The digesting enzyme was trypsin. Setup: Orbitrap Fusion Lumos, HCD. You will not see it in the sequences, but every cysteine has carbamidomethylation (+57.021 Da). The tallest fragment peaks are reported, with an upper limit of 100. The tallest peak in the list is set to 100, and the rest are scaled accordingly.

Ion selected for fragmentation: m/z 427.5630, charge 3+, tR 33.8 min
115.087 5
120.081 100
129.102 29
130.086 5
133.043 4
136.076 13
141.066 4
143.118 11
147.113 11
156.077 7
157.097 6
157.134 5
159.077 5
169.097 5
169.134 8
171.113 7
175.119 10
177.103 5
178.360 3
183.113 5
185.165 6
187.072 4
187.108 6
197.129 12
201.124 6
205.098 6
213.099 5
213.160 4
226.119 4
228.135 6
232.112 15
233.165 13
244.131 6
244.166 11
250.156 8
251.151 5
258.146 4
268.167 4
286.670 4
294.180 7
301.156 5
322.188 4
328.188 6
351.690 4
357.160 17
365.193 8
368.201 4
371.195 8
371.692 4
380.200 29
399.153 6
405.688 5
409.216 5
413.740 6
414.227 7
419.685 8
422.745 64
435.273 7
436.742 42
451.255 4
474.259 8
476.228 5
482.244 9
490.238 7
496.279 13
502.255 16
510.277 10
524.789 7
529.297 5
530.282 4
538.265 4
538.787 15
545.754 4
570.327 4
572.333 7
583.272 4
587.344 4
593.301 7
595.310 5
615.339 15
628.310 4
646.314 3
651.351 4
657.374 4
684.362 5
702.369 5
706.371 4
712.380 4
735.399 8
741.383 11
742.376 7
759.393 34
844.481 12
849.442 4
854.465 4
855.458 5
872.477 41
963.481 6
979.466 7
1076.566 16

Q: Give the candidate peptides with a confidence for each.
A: LNHHLSGLFGVS, 0.99

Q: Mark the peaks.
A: 120.08: immonium F | 129.10: internal GV-CO | 143.12: internal GL-CO | 157.10: internal GV | 171.11: internal GL | 177.10: internal FG-CO | 183.11: internal LS-H2O | 187.11: y2-H2O | 201.12: internal LS | 205.10: internal FG | 228.14: b2 | 244.13: y3-H2O | 251.15: internal HL | 258.15: internal LSG | 351.69: b6²⁺ | 365.19: b3 | 371.20: b7-H2O²⁺ | 380.20: b7²⁺ | 436.74: b8²⁺ | 474.26: a4 | 502.26: b4 | 510.28: b9²⁺ | 538.79: b10²⁺ | 587.34: a5 | 615.34: b5 | 684.36: b6-H2O | 702.37: b6 | 741.38: b7-H2O | 759.39: b7 | 844.48: a8 | 854.47: b8-H2O | 855.46: b8-NH3 | 872.48: b8 | 1076.57: b10

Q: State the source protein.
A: Photosystem I P700 chlorophyll a apoprotein A2 (psaB, P56767), residues 175 to 186 (shared; other genes: 1).

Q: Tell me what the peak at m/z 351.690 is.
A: m/z 351.690, ion b6²⁺, the first 6 residues (LNHHLS), charge 2+.

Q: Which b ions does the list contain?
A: b2, b3, b4, b5, b6, b7, b8, b9 and b10.

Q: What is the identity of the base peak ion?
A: The identity of the m/z 120.081 peak is immonium F: the immonium ion of phenylalanine.